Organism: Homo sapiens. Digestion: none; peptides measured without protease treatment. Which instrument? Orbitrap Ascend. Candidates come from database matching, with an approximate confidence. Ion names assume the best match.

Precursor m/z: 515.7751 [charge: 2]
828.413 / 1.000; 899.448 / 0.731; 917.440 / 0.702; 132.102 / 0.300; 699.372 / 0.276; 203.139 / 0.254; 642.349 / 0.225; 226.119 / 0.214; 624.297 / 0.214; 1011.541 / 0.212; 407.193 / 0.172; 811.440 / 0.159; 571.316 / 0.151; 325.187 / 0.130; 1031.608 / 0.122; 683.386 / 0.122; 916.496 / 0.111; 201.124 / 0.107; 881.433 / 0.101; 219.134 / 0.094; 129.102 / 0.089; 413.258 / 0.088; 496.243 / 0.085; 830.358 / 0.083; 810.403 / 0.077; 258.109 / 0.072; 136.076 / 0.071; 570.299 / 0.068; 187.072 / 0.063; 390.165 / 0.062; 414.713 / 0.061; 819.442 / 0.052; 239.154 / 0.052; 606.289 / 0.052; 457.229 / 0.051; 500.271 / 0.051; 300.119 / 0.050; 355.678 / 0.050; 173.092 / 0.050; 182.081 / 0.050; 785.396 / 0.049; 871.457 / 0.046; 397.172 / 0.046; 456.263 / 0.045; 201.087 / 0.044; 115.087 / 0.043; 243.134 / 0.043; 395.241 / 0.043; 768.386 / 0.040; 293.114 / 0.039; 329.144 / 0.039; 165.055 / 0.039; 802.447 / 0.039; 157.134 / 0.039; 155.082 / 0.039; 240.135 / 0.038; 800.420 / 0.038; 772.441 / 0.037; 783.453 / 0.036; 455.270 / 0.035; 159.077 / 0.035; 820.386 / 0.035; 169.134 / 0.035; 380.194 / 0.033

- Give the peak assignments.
  y1 at 132.102, y2 at 203.139, b4 at 500.271, b5 at 571.316, b6 at 642.349, b7 at 699.372, b8 at 828.413, b8^2+ at 414.713, b9 at 899.448, b2-H2O at 240.135, b8-H2O at 810.403, b9-H2O at 881.433, a8 at 800.420, a9 at 871.457, GE-CO internal at 159.077, EA-CO internal at 173.092, GE internal at 187.072, EA internal at 201.087, EI internal at 243.134, AGE internal at 258.109, EAAG internal at 329.144

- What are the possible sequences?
  KEIEAAGEAL
Assignment confidence: confident, 99%